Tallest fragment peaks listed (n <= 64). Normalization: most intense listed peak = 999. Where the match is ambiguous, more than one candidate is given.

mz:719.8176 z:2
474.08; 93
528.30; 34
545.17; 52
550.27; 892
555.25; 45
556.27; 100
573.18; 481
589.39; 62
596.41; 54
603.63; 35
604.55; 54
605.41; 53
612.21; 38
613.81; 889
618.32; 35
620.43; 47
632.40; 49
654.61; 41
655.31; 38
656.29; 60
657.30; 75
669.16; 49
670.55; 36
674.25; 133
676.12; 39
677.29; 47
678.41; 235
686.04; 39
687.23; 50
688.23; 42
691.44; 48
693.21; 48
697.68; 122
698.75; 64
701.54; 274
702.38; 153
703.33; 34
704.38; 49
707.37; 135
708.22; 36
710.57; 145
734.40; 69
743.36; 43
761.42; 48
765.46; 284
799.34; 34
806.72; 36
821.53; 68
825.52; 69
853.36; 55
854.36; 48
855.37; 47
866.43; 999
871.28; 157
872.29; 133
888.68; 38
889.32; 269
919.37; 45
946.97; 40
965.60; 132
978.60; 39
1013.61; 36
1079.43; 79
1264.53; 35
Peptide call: DDENVTSQPFMR (firm)
Modified residues: none | Molecular formula: C59H91N17O23S | Calculated monoisotopic mass: 1437.6194 Da | Intensity explained: 56% | Cleavages seen: 7 of 11 | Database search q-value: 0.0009 | Observed mass: 1437.621 Da | Stretches of unproven order: D1-E3, P9-M11
Fragment ions:
  474.08 b4
  545.17 a5
  550.27 y4
  555.25 b5-H2O
  556.27 b5-NH3
  573.18 b5
  656.29 b6-H2O
  657.30 b6-NH3
  674.25 b6
  678.41 y5
  710.57 precursor-H2O++
  743.36 b7-H2O
  761.42 b7
  765.46 y6
  866.43 y7
  871.28 b8-H2O
  889.32 b8
  965.60 y8
  1079.43 y9
  1264.53 b11

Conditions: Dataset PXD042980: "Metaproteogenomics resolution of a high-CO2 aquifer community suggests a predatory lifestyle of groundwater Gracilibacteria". Recorded for this sample: organism: groundwater microbial community; material: filtered groundwater biomass; setting: high-CO2 cold-water geyser groundwater; extract: SDS protein extract, in-gel tryptic digest. Protein cleavage by trypsin. Measured on LTQ Orbitrap Elite (CID). Fragment m/z values are accurate only to about 0.5.